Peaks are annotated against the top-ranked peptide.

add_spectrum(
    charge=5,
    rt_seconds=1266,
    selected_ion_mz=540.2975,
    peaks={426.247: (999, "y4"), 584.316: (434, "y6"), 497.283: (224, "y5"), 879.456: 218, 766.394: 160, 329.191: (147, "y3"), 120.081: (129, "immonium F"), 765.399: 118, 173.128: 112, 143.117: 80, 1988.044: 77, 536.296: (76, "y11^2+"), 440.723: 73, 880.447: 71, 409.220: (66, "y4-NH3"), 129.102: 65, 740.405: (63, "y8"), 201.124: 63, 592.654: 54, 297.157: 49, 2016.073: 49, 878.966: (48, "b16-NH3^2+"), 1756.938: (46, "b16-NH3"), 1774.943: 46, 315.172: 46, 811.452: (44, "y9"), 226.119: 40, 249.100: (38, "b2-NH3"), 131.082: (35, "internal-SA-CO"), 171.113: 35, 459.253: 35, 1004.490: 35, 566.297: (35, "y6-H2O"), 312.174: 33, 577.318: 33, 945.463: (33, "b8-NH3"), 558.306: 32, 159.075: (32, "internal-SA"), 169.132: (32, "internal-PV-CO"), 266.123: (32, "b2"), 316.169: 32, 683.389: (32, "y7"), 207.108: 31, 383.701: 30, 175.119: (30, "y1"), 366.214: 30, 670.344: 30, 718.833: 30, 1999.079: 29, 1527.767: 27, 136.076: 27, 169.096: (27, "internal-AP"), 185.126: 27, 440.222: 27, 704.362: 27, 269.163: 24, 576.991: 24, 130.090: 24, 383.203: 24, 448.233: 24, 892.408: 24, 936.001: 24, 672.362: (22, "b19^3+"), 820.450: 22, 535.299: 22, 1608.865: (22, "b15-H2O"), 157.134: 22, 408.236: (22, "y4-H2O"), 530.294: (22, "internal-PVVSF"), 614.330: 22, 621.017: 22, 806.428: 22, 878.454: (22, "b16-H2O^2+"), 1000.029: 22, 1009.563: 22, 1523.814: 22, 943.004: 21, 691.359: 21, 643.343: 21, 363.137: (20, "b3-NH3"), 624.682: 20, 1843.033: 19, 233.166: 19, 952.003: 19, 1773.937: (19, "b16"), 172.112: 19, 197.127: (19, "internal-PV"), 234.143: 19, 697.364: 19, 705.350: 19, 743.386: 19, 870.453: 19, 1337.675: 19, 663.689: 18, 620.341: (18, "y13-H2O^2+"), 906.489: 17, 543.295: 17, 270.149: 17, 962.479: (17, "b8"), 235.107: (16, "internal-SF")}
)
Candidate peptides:
- QHNLTRPDGPKPVVSFIAGVSAPPGR - fairly high, 90%
Share of listed intensity explained: 52%
Backbone bonds with an ion: 12 of 25
Observed mass: 2696.451 Da
Order taken from the database: Q1-H2, N3-D8, G9-S15, P24-G25

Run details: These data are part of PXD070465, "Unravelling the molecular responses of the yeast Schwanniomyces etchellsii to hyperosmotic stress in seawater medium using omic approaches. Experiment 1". Sample conditions: organism: Schwanniomyces etchellsii; strain: CECT 11406; material: yeast cells. The protein sample was treated with trypsin for digestion. What were the spectra measured on? TripleTOF 6600+.